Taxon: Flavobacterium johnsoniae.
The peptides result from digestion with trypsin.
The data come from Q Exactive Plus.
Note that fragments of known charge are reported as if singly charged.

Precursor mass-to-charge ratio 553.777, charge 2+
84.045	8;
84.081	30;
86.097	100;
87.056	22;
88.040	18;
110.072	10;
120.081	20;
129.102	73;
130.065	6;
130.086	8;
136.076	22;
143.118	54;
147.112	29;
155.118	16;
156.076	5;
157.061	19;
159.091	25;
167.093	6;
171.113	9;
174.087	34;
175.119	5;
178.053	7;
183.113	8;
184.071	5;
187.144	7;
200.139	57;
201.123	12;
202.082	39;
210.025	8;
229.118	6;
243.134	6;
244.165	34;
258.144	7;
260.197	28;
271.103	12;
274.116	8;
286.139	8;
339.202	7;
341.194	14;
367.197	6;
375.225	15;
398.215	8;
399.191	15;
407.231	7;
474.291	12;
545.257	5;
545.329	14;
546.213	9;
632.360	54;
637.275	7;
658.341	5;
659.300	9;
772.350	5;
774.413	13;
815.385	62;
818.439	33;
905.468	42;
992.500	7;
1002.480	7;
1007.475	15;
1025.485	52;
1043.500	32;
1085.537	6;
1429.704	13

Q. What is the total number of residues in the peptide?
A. 10 residues long.

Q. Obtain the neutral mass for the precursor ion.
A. A neutral mass of 1105.539 Da follows from (m/z − 1.00728) × 2.

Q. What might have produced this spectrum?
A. NSSWSAVDLK (99%)

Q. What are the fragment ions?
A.
  84.081 Imm-K-NH3
  86.097 Imm-L/I
  87.056 a1
  88.040 Imm-D
  129.102 y1-H2O
  130.086 y1-NH3
  147.112 y1
  159.091 Imm-W
  174.087 a2
  184.071 b2-H2O
  202.082 b2
  258.144 internal SAV
  260.197 y2
  271.103 b3-H2O
  286.139 internal AVD
  375.225 y3
  474.291 y4
  545.329 y5
  632.360 y6
  818.439 y7
  905.468 y8
  992.500 y9

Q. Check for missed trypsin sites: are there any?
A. No missed sites.

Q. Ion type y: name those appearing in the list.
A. y1, y2, y3, y4, y5, y6, y7, y8 and y9.

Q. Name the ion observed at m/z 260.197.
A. m/z 260.197 = y2; the last 2 residues (LK), charge 1+.

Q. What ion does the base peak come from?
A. The peak at m/z 86.097 belongs to Imm-L/I, i.e. the immonium ion of leucine or isoleucine.